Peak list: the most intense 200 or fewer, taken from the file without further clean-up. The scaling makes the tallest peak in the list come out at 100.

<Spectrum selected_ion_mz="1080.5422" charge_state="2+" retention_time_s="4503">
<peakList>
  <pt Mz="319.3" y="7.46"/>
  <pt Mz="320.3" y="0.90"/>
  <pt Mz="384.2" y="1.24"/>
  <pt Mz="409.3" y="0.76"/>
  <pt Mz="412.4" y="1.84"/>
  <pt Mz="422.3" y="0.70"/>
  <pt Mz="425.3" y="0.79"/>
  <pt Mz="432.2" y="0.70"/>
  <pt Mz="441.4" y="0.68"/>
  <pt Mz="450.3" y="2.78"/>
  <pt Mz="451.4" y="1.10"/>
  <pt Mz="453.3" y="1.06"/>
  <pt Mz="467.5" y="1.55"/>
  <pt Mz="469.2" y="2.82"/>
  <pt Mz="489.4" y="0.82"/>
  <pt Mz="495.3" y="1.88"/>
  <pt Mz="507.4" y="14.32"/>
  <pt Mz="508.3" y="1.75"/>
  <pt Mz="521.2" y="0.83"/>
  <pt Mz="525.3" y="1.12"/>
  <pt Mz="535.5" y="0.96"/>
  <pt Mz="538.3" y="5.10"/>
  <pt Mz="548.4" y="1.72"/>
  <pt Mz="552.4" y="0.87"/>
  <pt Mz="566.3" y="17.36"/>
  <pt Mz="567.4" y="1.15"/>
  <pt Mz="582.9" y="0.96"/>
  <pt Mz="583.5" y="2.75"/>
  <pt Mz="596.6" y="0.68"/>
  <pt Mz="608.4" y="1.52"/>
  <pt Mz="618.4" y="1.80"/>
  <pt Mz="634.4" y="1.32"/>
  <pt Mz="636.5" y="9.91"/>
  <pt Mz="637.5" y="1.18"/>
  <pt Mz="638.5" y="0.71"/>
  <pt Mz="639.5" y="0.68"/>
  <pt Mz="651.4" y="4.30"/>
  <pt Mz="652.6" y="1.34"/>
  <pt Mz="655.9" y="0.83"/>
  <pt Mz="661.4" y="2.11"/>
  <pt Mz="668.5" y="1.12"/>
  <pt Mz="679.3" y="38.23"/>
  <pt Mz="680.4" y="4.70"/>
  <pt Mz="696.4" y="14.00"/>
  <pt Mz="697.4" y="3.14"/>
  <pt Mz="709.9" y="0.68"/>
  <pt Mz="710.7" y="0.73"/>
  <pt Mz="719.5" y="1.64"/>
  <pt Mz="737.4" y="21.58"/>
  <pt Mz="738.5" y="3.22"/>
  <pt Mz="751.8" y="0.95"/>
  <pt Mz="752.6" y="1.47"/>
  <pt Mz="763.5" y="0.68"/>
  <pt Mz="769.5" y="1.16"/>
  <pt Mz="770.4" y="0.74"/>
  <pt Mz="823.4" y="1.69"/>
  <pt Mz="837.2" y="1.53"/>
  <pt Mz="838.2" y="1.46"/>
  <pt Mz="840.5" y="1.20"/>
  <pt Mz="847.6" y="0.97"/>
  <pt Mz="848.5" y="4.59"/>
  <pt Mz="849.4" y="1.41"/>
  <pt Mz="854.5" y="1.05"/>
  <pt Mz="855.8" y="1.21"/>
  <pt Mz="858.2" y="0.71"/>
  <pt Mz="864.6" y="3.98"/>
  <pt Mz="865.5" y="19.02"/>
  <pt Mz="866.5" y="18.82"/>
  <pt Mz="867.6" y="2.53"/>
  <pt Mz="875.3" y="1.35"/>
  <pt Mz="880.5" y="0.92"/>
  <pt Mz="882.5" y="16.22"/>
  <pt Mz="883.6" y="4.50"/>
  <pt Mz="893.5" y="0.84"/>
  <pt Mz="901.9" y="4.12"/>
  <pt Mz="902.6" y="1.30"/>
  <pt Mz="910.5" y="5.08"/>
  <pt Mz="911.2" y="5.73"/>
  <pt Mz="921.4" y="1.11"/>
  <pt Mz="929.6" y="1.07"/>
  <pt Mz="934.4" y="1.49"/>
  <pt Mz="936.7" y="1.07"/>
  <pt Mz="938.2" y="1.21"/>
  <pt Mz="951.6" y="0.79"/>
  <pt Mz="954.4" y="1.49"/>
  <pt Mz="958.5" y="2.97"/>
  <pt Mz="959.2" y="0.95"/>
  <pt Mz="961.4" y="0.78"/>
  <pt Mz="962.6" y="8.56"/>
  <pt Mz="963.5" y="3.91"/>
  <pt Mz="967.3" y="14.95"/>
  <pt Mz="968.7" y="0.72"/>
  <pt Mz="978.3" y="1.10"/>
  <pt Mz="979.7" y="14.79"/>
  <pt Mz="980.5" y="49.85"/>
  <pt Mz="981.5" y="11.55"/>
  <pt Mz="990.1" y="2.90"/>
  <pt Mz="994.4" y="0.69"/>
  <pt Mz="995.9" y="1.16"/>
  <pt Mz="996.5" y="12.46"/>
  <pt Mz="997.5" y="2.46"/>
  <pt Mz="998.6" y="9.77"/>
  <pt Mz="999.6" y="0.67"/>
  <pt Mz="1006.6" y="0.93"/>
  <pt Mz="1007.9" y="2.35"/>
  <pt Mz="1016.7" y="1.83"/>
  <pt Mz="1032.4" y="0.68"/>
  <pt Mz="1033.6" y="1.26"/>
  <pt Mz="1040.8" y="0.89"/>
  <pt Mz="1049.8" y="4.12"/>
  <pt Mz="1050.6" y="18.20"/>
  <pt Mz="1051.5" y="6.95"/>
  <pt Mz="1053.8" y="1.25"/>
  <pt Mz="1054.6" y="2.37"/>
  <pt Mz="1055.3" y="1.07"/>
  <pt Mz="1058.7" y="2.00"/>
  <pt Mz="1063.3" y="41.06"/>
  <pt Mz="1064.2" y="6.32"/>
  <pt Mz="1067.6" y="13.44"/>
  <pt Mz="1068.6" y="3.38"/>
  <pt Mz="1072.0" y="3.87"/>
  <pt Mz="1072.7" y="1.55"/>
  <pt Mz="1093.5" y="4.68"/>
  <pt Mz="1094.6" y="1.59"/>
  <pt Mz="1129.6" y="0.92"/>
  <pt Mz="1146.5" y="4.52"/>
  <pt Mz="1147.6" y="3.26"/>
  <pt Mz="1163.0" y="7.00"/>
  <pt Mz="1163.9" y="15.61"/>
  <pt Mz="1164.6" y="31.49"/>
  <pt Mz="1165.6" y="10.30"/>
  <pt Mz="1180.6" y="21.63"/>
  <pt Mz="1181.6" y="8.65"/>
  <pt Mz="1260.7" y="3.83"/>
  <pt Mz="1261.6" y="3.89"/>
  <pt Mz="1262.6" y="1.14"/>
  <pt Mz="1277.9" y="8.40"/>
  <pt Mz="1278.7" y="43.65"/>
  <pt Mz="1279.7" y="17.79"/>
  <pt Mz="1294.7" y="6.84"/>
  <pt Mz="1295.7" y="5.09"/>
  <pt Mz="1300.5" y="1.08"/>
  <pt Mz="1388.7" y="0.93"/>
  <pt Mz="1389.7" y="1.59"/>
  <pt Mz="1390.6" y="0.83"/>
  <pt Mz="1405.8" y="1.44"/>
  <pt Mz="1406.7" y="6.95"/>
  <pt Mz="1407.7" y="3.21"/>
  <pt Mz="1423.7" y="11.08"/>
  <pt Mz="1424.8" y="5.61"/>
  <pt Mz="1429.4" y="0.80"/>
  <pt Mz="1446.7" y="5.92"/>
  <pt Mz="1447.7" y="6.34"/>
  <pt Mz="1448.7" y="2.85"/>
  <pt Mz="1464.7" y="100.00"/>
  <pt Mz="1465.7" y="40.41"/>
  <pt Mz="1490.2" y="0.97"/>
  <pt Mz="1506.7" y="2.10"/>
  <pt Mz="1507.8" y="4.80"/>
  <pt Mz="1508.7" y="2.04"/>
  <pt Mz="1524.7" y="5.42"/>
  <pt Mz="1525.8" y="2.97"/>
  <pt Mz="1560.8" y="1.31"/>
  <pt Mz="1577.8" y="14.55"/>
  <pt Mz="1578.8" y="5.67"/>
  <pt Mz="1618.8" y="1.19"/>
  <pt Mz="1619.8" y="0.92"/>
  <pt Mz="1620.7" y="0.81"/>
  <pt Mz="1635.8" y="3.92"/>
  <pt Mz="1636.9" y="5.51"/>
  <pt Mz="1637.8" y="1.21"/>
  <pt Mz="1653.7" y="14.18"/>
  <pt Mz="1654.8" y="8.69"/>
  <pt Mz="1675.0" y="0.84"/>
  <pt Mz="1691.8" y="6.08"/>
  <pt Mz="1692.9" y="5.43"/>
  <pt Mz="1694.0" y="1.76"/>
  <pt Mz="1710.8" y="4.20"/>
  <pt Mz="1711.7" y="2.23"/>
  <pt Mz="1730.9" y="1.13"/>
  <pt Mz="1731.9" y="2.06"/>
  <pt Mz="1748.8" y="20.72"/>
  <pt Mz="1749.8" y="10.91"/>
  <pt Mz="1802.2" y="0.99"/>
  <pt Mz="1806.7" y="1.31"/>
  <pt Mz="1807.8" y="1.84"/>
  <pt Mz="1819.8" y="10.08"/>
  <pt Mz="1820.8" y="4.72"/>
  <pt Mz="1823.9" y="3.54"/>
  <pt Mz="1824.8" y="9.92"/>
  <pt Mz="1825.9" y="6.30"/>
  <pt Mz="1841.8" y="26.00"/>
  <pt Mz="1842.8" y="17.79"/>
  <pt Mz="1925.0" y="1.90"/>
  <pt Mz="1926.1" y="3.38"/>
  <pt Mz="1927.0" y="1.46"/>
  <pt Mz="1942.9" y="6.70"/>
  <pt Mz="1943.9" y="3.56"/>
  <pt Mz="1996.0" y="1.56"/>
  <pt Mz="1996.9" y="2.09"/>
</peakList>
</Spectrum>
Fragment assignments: y3 (319.3), y4 (450.3), y5 (507.4), y6 (636.5), y7 (737.4), y9 (980.5), y10 (1093.5), y11 (1164.6), y12 (1278.7), y13 (1464.7), y14 (1577.8), y15 (1691.8), y16 (1748.8), y17 (1819.8), y17++ (910.5), y18++ (967.3), b6 (469.2), b8 (696.4), b9 (882.5), b10 (996.5), b11 (1067.6), b12 (1180.6), b13 (1294.7), b14 (1423.7), b15 (1524.7), b16 (1653.7), b17 (1710.8), b18 (1841.8), b19 (1942.9), y8-H2O (848.5), y9-H2O (962.6), y11-H2O (1146.5), y12-H2O (1260.7), y12-NH3 (1261.6), y13-H2O (1446.7), y13-NH3 (1447.7), y16-NH3 (1731.9), b7-NH3 (566.3), b8-NH3 (679.3), b9-H2O (864.6), b9-NH3 (865.5), b10-NH3 (979.7), b11-NH3 (1050.6), b14-NH3 (1406.7), b15-H2O (1506.7), b15-NH3 (1507.8), b16-H2O (1635.8), b16-NH3 (1636.9), b18-H2O (1823.9), b18-NH3 (1824.8), b19-NH3 (1926.1), b20-NH3 (1996.9), y5 isotope (508.3), b7-NH3 isotope (567.4), y6 isotope (637.5), b8-NH3 isotope (680.4), b8 isotope (697.4), y7 isotope (738.5), b9 isotope (883.6), y9 isotope (981.5), b10 isotope (997.5), b11-NH3 isotope (1051.5), b11 isotope (1068.6), y10 isotope (1094.6), y11 isotope (1165.6), b12 isotope (1181.6), y12-NH3 isotope (1262.6), y12 isotope (1279.7), b13 isotope (1295.7), b14-NH3 isotope (1407.7), b14 isotope (1424.8), y13-NH3 isotope (1448.7), y13 isotope (1465.7), b15-NH3 isotope (1508.7), b15 isotope (1525.8), y14 isotope (1578.8), b16-NH3 isotope (1637.8), b16 isotope (1654.8), b17 isotope (1711.7), y16 isotope (1749.8), y17 isotope (1820.8), b18-NH3 isotope (1825.9), b18 isotope (1842.8), b19-NH3 isotope (1927.0), b19 isotope (1943.9)
Top hit: AGVIAGNIWNALNETEGMTAK
How sure: 0.99
Mods: none
Calculated mass: 2159.0681 Da
Precursor mass error: +0.8 ppm
Cleavages seen: 17 of 20

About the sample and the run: Derived from Bacteroides thetaiotaomicron. Conditions of this sample: strain: 3731. The sample was digested using trypsin. Setup: LTQ Orbitrap Classic, CID. Expect fragment mass errors of up to 0.5 m/z.